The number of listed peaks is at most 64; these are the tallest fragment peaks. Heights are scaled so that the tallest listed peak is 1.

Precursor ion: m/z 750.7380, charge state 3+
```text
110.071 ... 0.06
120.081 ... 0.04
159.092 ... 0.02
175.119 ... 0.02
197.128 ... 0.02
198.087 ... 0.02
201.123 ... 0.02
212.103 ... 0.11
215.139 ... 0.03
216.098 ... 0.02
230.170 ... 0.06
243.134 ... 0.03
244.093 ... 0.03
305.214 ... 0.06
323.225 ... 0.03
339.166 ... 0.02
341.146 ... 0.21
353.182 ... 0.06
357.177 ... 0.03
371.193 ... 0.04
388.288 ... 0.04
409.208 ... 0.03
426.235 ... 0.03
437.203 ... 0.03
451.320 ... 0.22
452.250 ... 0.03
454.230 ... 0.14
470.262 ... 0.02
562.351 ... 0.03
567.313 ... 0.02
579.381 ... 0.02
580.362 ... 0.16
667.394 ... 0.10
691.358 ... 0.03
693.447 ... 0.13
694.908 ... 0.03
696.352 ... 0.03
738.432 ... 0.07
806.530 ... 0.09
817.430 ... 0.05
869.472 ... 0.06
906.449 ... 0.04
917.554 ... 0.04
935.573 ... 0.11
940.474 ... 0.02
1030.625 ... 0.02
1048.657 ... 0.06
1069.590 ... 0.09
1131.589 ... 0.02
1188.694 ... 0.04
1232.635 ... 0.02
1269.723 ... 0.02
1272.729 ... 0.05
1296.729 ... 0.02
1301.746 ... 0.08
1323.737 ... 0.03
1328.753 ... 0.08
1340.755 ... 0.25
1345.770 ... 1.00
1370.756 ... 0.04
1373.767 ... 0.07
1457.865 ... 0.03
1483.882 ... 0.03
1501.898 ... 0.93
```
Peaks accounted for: 451.320 = y1, 580.362 = y2, 667.394 = y3, 738.432 = y4, 869.472 = y5, 1069.590 = y7, 243.134 = b2, 371.193 = b3, 470.262 = b4, 940.474 = b9, 562.351 = y2-H2O, 426.235 = y5-H2O 2+, 353.182 = b3-H2O, 452.250 = b4-H2O, 215.139 = a2, 305.214 = tag ion
ID: ELQVLDGANIQSIMASEK(tmtpro)
Match confidence: secure
Calculated mass: 2249.1898 Da
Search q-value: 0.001
Neutral mass: 2249.192 Da
Order not shown by the fragments: E1-L2, L5-N9, I10-Q11, S12-I13

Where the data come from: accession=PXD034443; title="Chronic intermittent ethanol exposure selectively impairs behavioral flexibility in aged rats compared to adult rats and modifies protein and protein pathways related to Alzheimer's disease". The sample derives from Rattus norvegicus. Sample details: material: hippocampus; time: young adult (8 weeks old at start); tmt mix: ethanol gavage and water gavage rats; fraction: 20. Proteins were digested with trypsin. Data were collected on Q Exactive HF.